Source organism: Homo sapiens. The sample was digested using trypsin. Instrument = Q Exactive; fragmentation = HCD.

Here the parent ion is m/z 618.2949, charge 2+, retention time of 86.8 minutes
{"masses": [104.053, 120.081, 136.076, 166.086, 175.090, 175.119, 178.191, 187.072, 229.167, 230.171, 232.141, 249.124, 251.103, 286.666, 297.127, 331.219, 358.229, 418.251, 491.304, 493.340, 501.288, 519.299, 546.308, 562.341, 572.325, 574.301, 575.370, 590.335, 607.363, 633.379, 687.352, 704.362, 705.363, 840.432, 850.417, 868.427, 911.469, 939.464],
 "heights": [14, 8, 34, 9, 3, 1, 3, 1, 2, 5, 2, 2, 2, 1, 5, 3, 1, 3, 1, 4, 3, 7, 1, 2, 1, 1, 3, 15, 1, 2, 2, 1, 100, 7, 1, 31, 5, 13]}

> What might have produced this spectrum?
[TMT6plex]-TSTADYAMF (confidence 0.99)

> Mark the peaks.
104.053 -> M immonium, 120.081 -> F immonium, 136.076 -> Y immonium, 166.086 -> y1, 187.072 -> internal-AD, 230.171 -> tag ion, 297.127 -> y2, 331.219 -> b1, 418.251 -> b2, 491.304 -> a3, 501.288 -> b3-H2O, 519.299 -> b3, 562.341 -> a4, 572.325 -> b4-H2O, 590.335 -> b4, 687.352 -> b5-H2O, 705.363 -> b5, 840.432 -> a6, 850.417 -> b6-H2O, 868.427 -> b6, 911.469 -> a7, 939.464 -> b7

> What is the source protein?
Fibrinogen gamma chain (FGG, P02679), residues 283 to 291.

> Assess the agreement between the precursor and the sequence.
The deviation from the calculated m/z of 618.2944 is +0.8 ppm.

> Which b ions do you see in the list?
b1, b2, b3, b4, b5, b6 and b7.

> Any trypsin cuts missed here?
There are none.